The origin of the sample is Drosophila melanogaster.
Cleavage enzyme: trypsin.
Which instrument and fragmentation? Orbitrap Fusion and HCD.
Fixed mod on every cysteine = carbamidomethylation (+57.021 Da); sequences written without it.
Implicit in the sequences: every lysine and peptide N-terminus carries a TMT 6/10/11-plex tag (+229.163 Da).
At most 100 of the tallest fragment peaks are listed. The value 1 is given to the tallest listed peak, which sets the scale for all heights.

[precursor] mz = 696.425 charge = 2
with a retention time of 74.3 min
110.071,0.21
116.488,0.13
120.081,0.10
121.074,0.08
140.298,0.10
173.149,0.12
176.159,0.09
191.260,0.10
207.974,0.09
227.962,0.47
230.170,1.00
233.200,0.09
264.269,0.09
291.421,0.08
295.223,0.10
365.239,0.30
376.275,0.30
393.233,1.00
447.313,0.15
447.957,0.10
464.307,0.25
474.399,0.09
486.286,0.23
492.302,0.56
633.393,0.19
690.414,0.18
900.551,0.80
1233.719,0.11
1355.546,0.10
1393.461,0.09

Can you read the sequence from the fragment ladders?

Since the precursor at m/z 696.425 has charge 2+, its neutral mass is 1390.835 Da.

The y ladder begins at 19.018 (water plus a proton) and is read from the C-terminus:
y1 376.275: +357.257 = K(+229.16)
y2 447.313: +71.038 = A
y3 633.393: +186.080 = W
y4 690.414: +57.021 = G
y6 900.551: +210.137 = possibly L/I + P
Gap from the last y ion to MH+: 491.29 = possibly V + Y, after taking off the terminal +229.16

b series, read from the N-terminus, starting from a proton (1.007):
b1 393.233: +392.226 = Y with the terminal +229.16
b2 492.302: +99.069 = V

Result: YV<gap 210.137>GWAK, incomplete where a mass is shown.

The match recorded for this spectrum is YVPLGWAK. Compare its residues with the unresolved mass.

Gap 210.137 -> PL (210.137)
Calculated mass 1390.838 Da; observed 1390.835 Da.

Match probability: 99%
Annotated peaks: 393.233: b1; 230.170: whole tag; 900.551: y6; 492.302: b2; 376.275: y1; 365.239: a1; 464.307: a2; 633.393: y3; 690.414: y4; 447.313: y2